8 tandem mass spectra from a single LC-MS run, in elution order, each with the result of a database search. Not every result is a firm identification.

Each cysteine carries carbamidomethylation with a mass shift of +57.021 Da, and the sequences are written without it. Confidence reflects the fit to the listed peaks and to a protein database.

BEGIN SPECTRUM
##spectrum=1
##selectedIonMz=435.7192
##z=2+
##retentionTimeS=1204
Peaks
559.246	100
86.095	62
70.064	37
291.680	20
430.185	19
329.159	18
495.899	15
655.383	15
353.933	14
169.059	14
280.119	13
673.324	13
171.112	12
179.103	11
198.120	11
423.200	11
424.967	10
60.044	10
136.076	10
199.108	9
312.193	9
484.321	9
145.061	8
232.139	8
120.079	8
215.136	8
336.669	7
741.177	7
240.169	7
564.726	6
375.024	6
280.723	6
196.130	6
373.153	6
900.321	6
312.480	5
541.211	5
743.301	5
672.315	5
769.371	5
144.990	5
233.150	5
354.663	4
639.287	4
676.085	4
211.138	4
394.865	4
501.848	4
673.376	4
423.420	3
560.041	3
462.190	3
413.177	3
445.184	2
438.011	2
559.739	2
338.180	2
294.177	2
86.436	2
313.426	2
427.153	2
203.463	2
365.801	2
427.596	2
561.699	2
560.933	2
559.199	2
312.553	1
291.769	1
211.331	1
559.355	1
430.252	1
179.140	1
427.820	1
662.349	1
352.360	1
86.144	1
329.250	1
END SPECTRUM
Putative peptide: TPLPN[+0.9840]DGR
P(correct): 90%
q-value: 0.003
Labelled peaks:
* 70.064 = immonium P
* 86.095 = immonium L/I
* 171.112 = a2
* 199.108 = b2
* 232.139 = y2
* 294.177 = b3-18
* 312.193 = b3
* 329.159 = y3-18
* 336.669 = y6^2
* 462.190 = y4
* 559.246 = y5
* 639.287 = b6
* 769.371 = y7

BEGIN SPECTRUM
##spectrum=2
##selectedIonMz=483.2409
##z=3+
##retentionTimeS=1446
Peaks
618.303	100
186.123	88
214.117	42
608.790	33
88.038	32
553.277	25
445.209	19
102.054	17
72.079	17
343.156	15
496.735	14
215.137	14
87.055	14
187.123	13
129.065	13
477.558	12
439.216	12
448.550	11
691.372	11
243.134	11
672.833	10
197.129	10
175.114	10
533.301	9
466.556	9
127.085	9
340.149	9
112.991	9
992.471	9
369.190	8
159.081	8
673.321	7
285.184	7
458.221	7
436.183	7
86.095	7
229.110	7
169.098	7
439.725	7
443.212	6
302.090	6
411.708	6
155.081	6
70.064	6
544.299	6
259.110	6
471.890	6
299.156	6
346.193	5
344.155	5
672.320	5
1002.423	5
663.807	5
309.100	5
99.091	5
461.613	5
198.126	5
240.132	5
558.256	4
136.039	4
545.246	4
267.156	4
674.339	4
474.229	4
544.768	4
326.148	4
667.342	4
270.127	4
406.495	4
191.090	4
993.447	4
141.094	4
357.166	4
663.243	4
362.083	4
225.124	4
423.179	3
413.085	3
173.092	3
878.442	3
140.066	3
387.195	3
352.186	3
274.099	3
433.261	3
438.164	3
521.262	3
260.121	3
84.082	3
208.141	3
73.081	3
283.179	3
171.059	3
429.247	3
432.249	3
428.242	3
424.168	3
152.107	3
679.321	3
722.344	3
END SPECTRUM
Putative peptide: NVEIN[+0.9840]GESATEKR
P(correct): 98%
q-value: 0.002
Labelled peaks:
* 72.079 = immonium V
* 84.082 = immonium K-17
* 86.095 = immonium L/I
* 87.055 = a1
* 102.054 = immonium E
* 186.123 = a2
* 214.117 = b2
* 267.156 = y4^2
* 343.156 = b3
* 346.193 = y6^2
* 369.190 = y10^3
* 432.249 = y3
* 439.216 = y8^2
* 477.558 = precursor-17^3
* 496.735 = y9^2
* 533.301 = y4
* 544.768 = y10-17^2
* 553.277 = y10^2
* 608.790 = y11-18^2
* 667.342 = y12^2
* 674.339 = y6-17
* 691.372 = y6
* 992.471 = y9

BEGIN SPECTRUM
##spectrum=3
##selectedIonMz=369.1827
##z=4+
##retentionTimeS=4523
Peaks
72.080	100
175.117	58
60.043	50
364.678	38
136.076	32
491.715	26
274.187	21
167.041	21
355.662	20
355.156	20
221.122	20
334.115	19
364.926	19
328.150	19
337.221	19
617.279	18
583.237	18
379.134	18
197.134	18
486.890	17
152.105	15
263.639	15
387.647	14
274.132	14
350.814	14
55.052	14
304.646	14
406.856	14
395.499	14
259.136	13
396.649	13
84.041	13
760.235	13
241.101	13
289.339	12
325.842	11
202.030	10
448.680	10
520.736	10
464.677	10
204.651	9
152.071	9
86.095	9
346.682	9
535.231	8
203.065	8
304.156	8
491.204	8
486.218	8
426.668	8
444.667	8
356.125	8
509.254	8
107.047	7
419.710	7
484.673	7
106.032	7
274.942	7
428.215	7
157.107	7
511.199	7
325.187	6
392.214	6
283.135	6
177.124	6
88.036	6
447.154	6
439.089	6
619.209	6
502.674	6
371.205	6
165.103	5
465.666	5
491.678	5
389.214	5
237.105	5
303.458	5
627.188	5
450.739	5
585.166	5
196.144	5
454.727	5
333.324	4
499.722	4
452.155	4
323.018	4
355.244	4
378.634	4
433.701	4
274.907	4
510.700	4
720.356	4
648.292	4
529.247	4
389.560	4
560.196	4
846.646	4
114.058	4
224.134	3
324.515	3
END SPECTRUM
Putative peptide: not identified

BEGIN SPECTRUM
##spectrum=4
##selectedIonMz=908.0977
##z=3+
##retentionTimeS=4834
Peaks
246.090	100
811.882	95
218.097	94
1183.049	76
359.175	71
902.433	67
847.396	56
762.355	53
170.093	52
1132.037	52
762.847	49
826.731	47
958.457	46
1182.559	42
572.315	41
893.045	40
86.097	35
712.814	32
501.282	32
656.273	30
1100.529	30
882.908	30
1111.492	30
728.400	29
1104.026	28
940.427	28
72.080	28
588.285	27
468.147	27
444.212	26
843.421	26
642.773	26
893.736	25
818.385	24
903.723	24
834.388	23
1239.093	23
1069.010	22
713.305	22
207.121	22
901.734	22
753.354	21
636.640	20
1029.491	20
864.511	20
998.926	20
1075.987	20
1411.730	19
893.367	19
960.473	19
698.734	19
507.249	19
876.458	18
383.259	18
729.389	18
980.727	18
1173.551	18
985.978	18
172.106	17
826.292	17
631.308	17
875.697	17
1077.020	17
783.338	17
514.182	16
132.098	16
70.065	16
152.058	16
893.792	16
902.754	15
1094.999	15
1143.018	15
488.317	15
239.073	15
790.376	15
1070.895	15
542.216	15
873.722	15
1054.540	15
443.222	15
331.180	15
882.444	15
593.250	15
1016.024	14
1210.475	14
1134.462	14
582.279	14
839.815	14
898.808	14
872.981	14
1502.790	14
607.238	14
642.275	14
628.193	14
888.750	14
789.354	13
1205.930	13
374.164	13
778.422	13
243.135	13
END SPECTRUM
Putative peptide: NMITGASQADNAVLVVAADDGVAPQTR + a calcium ion in place of two protons (+37.947 Da) (site open)
P(correct): 90%
Labelled peaks:
* 70.065 = immonium P
* 72.080 = immonium V
* 86.097 = immonium L/I
* 218.097 = a2
* 246.090 = b2
* 331.180 = a3
* 359.175 = b3
* 501.282 = y4
* 572.315 = y5
* 588.285 = b6
* 728.400 = y7
* 843.421 = y8
* 902.433 = precursor-17^3
* 958.457 = y9
* 960.473 = y19^2
* 1029.491 = y10
* 1094.999 = y22-17^2
* 1100.529 = y11
* 1132.037 = y23^2
* 1173.551 = y24-18^2
* 1182.559 = y24^2
* 1239.093 = y25^2
* 1411.730 = y14

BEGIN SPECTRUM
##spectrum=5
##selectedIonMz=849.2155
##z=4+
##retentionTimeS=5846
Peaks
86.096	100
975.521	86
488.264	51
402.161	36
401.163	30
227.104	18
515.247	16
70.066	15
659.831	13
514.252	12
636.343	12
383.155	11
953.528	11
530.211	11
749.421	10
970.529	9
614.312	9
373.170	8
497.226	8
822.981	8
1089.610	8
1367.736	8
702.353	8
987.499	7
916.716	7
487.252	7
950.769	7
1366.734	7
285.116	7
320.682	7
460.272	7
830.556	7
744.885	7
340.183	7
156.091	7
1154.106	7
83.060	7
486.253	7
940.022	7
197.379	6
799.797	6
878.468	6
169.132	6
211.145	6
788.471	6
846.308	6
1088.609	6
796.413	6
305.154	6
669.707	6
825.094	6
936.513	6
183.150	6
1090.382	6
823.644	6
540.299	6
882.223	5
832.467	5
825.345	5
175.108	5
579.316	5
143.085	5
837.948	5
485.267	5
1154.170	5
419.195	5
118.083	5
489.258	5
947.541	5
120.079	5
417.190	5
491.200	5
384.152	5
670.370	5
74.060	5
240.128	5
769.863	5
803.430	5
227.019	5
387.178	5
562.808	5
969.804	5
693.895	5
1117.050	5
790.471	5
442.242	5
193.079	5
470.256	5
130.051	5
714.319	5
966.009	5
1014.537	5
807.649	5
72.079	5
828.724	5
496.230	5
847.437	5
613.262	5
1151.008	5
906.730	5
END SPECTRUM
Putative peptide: SGDAAIVTVRPQK[+43.0058]PLSIEPSSEIPELGSFAVR
P(correct): 40%
Other candidates: other 60%
Labelled peaks:
* 70.066 = immonium P
* 72.079 = immonium V
* 74.060 = immonium T
* 86.096 = immonium L/I
* 120.079 = immonium F
* 183.150 = int(PL-28)
* 211.145 = int(PL)
* 227.104 = int(EP)
* 340.183 = int(IEP)
* 384.152 = b5-18
* 401.163 = int(EPSS)
* 402.161 = b5
* 487.252 = a6
* 488.264 = y9^2
* 497.226 = b6-18
* 514.252 = int(PSSEI)
* 515.247 = b6
* 540.299 = int(PLSIE)
* 579.316 = y5
* 614.312 = b7
* 636.343 = y6
* 744.885 = y14^2
* 749.421 = y7
* 796.413 = b9-18
* 832.467 = b16^2
* 878.468 = y8
* 953.528 = b18^2
* 966.009 = y18^2
* 970.529 = b10
* 975.521 = y9
* 1014.537 = y19^2
* 1088.609 = y10
* 1089.610 = y10 isotope
* 1366.734 = b13
* 1367.736 = b13 isotope

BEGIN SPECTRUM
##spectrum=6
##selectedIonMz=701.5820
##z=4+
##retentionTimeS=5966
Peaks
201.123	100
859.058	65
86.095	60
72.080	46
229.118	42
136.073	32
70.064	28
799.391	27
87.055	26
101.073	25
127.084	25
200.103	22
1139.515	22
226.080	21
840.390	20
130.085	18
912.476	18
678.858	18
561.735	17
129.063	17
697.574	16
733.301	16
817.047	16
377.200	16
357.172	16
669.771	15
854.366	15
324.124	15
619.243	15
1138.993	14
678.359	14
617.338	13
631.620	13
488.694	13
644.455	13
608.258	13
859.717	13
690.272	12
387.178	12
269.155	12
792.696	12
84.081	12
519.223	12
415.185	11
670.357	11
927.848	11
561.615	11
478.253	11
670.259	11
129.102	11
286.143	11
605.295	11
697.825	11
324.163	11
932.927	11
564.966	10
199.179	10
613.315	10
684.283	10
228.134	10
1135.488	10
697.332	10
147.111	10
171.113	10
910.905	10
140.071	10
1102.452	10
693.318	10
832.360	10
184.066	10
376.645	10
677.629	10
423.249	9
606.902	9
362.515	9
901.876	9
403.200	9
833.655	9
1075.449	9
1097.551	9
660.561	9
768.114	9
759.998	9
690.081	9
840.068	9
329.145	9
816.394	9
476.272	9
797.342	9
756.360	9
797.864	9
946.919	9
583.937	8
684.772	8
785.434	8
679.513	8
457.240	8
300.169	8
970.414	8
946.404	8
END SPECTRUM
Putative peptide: DLGAAVDALEEDEVIQNALGEHVTEK + a calcium ion in place of two protons (+37.947 Da) (site open)
P(correct): 40%
Other candidates: other 60%
Labelled peaks:
* 72.080 = immonium V
* 84.081 = immonium K-17
* 86.095 = immonium L/I
* 87.055 = immonium N
* 129.102 = y1-18
* 130.085 = y1-17
* 147.111 = y1
* 200.103 = int(GAA)
* 201.123 = a2
* 229.118 = b2
* 286.143 = b3
* 357.172 = b4
* 377.200 = y3
* 476.272 = y4
* 613.315 = y11^2
* 697.332 = precursor-17^4
* 792.696 = y21^3
* 799.391 = y7
* 816.394 = y22^3
* 840.068 = y23^3
* 859.058 = y24^3
* 912.476 = y8
* 1097.551 = y10
* 1138.993 = y20^2

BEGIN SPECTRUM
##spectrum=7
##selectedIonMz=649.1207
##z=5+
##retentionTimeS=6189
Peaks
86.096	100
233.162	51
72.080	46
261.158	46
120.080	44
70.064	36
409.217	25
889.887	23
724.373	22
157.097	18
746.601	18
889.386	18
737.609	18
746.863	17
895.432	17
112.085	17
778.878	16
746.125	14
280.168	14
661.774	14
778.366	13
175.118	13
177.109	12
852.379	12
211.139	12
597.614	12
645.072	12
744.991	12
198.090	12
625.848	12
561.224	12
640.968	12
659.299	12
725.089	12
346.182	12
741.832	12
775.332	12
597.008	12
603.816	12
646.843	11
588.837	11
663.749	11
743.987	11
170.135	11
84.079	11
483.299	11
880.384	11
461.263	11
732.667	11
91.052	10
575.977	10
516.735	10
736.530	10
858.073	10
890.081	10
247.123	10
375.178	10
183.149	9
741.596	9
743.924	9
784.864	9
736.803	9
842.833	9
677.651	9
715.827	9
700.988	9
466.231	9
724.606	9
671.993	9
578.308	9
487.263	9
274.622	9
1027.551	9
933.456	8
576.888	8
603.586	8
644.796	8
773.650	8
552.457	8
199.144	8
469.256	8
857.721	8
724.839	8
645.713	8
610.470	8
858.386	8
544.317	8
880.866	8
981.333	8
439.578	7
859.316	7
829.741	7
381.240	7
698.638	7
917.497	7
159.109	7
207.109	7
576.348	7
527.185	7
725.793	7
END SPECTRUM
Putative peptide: LFSPLLERPTNPVEVVNDGDELGGFVAYR, carrying a calcium ion in place of two protons (+37.947 Da) at an undetermined site
P(correct): 35%
Other candidates: other 65%
Labelled peaks:
* 70.064 = immonium P
* 72.080 = immonium V
* 86.096 = immonium L/I
* 112.085 = immonium R-17
* 120.080 = immonium F
* 175.118 = y1
* 233.162 = a2
* 261.158 = b2
* 409.217 = y3
* 625.848 = b11-18^2
* 645.713 = precursor-17^5
* 725.793 = y13^2
* 775.332 = y14^2
* 857.721 = y23^3
* 880.384 = y16-18^2
* 880.866 = y16-17^2
* 889.386 = y16^2
* 889.887 = y16^2 isotope
* 895.432 = y24^3

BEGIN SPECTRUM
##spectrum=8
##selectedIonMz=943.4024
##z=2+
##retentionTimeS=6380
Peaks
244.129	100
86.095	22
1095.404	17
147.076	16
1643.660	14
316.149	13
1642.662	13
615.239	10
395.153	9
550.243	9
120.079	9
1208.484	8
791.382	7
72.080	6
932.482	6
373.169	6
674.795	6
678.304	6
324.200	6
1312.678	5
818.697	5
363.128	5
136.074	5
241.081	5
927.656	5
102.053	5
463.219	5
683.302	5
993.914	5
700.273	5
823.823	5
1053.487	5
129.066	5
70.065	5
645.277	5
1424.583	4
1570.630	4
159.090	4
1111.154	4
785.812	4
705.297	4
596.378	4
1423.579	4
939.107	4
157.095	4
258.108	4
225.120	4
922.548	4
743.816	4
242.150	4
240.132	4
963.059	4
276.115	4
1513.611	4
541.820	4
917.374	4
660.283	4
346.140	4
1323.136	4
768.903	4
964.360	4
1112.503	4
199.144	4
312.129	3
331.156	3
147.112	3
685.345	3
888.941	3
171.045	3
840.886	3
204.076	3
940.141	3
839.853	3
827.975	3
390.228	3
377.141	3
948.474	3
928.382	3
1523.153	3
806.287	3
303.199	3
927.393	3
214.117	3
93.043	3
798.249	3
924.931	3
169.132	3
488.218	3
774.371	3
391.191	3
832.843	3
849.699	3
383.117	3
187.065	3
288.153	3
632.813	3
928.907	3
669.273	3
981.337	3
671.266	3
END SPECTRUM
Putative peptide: SDIFSQLMDYAGYEPQ + a sodium ion in place of a proton (+21.982 Da) (site open)
P(correct): 90%
Labelled peaks:
* 70.065 = immonium P
* 86.095 = immonium L/I
* 102.053 = immonium E
* 120.079 = immonium F
* 129.066 = y1-18
* 136.074 = immonium Y
* 147.076 = y1
* 242.150 = int(QL)
* 244.129 = y2
* 288.153 = a3
* 316.149 = b3
* 373.169 = y3
* 463.219 = b4
* 550.243 = b5
* 660.283 = b6-18
* 678.304 = b6
* 774.371 = b7-17
* 791.382 = b7
* 964.360 = y8
* 1095.404 = y9
* 1208.484 = y10
* 1423.579 = y12
* 1424.583 = y12 isotope
* 1513.611 = b13
* 1570.630 = y13
* 1642.662 = b14
* 1643.660 = b14 isotope

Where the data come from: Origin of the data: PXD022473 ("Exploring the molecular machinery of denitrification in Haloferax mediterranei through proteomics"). Species of origin: Haloferax mediterranei ATCC 33500. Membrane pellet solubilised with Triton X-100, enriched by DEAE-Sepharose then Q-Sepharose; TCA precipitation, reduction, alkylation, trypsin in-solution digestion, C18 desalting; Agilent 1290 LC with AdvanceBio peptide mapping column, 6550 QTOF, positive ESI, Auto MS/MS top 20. Conditions of this sample: strain: R-4 (ATCC 33500); material: membrane fraction (detergent micelles); genotype: wild type; treatment: anaerobic with 50 mM nitrate (denitrifying); time: 6 days anaerobic incubation; medium: 20% salt water with 0.5% yeast extract; extract: Triton X-100 solubilised membrane proteins; method: reversed-phase peptide LC, positive ESI QTOF, Auto MS/MS. Proteins were cut into peptides with trypsin. Precursors were fragmented using CID.